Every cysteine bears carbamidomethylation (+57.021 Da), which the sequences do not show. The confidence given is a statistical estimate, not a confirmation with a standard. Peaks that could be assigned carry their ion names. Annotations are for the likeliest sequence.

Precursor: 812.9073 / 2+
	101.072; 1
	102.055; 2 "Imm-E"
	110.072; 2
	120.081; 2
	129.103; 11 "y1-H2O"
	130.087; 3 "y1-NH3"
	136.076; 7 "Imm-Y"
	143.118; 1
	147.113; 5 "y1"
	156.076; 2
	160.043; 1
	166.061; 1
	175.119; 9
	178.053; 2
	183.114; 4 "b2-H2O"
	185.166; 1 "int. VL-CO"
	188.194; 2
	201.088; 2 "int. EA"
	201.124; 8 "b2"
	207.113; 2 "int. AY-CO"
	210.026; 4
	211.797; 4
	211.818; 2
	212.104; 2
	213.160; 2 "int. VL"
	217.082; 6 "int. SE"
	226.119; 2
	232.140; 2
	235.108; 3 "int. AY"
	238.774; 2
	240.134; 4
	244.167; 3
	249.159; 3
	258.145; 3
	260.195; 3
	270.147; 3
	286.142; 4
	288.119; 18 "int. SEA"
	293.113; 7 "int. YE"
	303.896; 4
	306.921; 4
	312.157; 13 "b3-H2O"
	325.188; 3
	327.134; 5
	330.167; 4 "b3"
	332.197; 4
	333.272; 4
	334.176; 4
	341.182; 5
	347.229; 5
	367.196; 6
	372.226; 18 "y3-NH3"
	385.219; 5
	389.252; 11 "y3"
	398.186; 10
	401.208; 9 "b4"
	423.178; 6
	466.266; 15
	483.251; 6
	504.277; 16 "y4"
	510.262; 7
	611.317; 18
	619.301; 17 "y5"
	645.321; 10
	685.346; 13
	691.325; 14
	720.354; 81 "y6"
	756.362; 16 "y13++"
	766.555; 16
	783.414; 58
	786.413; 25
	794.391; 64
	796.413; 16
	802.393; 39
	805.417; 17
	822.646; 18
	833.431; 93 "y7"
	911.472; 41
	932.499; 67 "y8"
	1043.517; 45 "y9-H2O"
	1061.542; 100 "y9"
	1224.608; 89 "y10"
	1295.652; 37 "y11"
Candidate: ISEAYEVLTDDNKK
ID confidence: almost certain, 99%
PTMs: none | Elemental formula: C70H113N17O27 | Error: +0.5 ppm | Share of listed intensity explained: 58% | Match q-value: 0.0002 | Protein: Uncharacterized protein (PPAR00522_LOCUS6461, A0A7S0URQ0) | Position in protein: 108-121 | Neutral mass: 1623.800 Da

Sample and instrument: The sample originates from Polytomella sp. SAG 198.80. Recorded for this sample: strain: SAG 198.80; material: cells; medium: HAP medium with acetate (1 gC/L); time: exponential growth phase. Proteins were proteolysed with trypsin. The spectra were recorded on Q Exactive HF.